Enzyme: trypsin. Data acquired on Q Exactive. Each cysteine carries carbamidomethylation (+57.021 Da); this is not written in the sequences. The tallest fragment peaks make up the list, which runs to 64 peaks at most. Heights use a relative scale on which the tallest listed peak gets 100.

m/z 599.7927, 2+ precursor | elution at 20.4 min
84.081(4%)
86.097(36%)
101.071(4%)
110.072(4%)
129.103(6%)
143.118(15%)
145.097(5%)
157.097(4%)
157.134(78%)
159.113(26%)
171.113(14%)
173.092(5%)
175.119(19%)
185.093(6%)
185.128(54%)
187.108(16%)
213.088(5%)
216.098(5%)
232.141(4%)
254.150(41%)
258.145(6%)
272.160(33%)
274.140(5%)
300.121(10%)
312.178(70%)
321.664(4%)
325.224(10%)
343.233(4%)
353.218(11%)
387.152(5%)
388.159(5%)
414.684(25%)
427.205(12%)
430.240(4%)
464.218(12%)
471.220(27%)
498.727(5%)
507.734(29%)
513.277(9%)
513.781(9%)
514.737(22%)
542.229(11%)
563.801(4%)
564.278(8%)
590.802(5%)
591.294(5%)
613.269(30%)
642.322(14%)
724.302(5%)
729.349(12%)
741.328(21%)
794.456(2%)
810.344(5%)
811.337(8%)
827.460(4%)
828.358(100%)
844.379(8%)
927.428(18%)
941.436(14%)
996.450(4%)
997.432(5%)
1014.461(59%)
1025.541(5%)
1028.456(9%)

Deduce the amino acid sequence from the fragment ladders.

A neutral mass of 1197.571 Da follows from the precursor at m/z 599.7927 with charge 2+.

Here is the y series, read from the C-terminus and starting from water plus a proton (19.018):
y1 175.119: +156.101 = R
y2 312.178: +137.059 = H
y3 427.205: +115.027 = D
y4 542.229: +115.024 = D
y5 613.269: +71.040 = A
y6 741.328: +128.059 = Q
y7 828.358: +87.030 = S
y8 927.428: +99.070 = V
y9 1014.461: +87.033 = S
From the last y ion up to MH+: 184.12 = maybe A + L/I; order not shown

Stepping through the b ions from the N-terminus, beginning from a proton (1.007):
b2 185.128: +184.121 = maybe A + L/I; order not shown
b3 272.160: +87.032 = S

Reading, N- to C-terminus: {184.121}SVSQADDHR (unresolved stretches are given as masses).

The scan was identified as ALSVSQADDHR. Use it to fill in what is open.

184.121 Da is AL, whose residues add up to 184.121.
The peptide's calculated mass is 1197.574 Da.

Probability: 99%
What each peak is:
  86.097 Imm-L/I
  101.071 Imm-Q
  110.072 Imm-H
  157.134 a2
  159.113 int SV-CO
  175.119 y1
  185.128 b2
  187.108 int SV
  216.098 int SQ
  254.150 b3-H2O
  272.160 b3
  274.140 int SVS
  312.178 y2
  353.218 b4-H2O
  414.684 y7²⁺
  427.205 y3
  464.218 y8²⁺
  498.727 y9-H2O²⁺
  507.734 y9²⁺
  542.229 y4
  564.278 y10²⁺
  613.269 y5
  724.302 y6-NH3
  741.328 y6
  810.344 y7-H2O
  811.337 y7-NH3
  828.358 y7
  927.428 y8
  996.450 y9-H2O
  997.432 y9-NH3
  1014.461 y9